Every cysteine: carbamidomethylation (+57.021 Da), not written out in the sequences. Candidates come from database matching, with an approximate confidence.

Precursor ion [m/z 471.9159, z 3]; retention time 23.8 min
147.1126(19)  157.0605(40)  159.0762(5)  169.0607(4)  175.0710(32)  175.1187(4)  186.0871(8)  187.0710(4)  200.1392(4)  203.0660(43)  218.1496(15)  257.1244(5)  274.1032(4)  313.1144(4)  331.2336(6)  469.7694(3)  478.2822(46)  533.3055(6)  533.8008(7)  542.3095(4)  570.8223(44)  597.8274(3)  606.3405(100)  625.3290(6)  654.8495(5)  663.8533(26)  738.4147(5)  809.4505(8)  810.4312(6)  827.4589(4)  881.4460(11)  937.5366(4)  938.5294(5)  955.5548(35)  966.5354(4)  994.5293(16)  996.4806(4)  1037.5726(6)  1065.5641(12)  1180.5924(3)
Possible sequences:
* SDAGQPLREELAK (confidence 0.99)
Calculated monoisotopic mass: 1412.7260 Da | Intensity explained: 78% | Bond coverage: 8 of 12 | Observed mass: 1412.726 Da | Order taken from the database: P6-E10
Annotated peaks:
mz,ion
147.1126,y1
218.1496,y2
331.2336,y3
955.5548,y8
478.2822,y8++
542.3095,y9++
570.8223,y10++
606.3405,y11++
663.8533,y12++
203.0660,b2
274.1032,b3
200.1392,y2-H2O
937.5366,y8-H2O
938.5294,y8-NH3
469.7694,y8-NH3++
533.3055,y9-H2O++
533.8008,y9-NH3++
597.8274,y11-NH3++
654.8495,y12-H2O++
313.1144,b4-H2O
175.0710,a2
159.0762,int DA-CO
186.0871,int GQ
187.0710,int DA
257.1244,int AGQ
625.3290,int PLREE
738.4147,int PLREEL

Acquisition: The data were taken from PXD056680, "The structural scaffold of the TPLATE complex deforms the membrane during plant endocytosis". Sample species: Arabidopsis thaliana. Proteins were proteolysed with trypsin.